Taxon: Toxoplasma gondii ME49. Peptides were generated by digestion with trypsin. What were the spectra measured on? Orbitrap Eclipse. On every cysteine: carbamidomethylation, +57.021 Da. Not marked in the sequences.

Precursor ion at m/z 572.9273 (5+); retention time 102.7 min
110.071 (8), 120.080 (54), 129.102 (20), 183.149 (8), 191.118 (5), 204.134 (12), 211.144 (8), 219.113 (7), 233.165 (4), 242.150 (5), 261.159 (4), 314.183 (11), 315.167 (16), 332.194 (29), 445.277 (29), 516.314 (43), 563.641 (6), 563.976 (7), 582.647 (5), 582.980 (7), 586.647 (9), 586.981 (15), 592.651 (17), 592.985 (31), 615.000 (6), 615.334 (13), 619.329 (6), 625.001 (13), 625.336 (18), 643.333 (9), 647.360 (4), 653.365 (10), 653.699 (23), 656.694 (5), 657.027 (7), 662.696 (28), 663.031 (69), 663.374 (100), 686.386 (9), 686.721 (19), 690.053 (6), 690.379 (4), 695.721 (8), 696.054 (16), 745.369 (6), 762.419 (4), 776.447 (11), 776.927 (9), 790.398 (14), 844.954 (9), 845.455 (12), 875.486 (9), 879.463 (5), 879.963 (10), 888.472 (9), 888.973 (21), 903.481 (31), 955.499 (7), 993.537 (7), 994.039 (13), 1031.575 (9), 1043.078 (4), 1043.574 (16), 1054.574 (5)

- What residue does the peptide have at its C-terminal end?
  K, lysine.

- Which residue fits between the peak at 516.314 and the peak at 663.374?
  The gap is 147.060, which matches phenylalanine (F), residue mass 147.068.

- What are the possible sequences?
  QRPNFFIKPYIFHSPLVIFALQGK (near certain)

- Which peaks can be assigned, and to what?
  imm H	110.071
imm F	120.080
y1-H2O+	129.102
internal-PL-CO	183.149
internal-FA-CO	191.118
y2+	204.134
internal-PL	211.144
internal-FA	219.113
internal-FI-CO	233.165
internal-LQ	242.150
internal-FI	261.159
y3-H2O+	314.183
y3-NH3+	315.167
y3+	332.194
y4+	445.277
y5+	516.314
b13+++	563.641
b13+++ iso1	563.976
b14+++	592.651
b14+++ iso1	592.985
a5+	615.334
b15+++	625.001
b15+++ iso1	625.336
b5+	643.333
b16+++	662.696
y6+	663.374
b17+++	695.721
b17+++ iso1	696.054
internal-PYIFHS	745.369
y14-H2O++	776.447
b6+	790.398
b13++	844.954
b13++ iso1	845.455
a7+	875.486
b14-H2O++	879.463
b14-NH3++	879.963
b14++	888.472
b7+	903.481
b16++	993.537
b16++ iso1	994.039
b8+	1031.575
b17++	1043.078

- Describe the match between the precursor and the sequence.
  The error is +1.7 ppm relative to the theoretical m/z of 572.9263.

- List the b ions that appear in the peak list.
  b5, b6, b7, b8, b13, b14, b15, b16 and b17.

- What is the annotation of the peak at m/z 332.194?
  m/z 332.194 is y3+: the last 3 residues (QGK), charge 1+.

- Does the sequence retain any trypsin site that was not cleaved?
  No missed cleavages.